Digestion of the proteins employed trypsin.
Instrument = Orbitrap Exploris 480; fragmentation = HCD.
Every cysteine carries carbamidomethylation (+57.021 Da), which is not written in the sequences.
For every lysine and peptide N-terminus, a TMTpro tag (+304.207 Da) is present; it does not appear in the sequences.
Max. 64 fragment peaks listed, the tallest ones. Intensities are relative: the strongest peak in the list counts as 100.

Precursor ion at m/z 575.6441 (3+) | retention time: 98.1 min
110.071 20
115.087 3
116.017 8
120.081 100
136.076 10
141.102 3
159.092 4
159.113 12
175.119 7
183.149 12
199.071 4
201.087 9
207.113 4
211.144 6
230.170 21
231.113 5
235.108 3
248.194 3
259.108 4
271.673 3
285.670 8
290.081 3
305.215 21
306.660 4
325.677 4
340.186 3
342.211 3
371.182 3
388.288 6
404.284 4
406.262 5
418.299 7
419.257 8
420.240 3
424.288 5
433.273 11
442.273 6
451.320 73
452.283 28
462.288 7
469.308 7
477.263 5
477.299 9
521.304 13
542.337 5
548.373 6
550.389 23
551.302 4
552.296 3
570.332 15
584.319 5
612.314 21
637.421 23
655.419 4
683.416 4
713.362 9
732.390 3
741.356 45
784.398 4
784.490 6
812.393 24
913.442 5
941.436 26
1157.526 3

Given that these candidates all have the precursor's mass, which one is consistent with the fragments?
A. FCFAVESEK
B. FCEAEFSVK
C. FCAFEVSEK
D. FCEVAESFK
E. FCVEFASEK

Candidate B. In terms of matched b and y ions, the counts are 3 for A, 9 for B, 3 for C, 4 for D and 3 for E.

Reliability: 99%
Interpreted peaks: F immonium = 120.081; int. EA = 201.087; int. FS-CO = 207.113; int. FS = 235.108; int. CE = 290.081; tag ion = 305.215; a1 = 424.288; y1 = 451.320; b1 = 452.283; y2 = 550.389; a2 = 584.319; b2 = 612.314; y3 = 637.421; a3 = 713.362; b3 = 741.356; a4 = 784.398; y4 = 784.490; b4 = 812.393; a5 = 913.442; b5 = 941.436; b7-H2O = 1157.526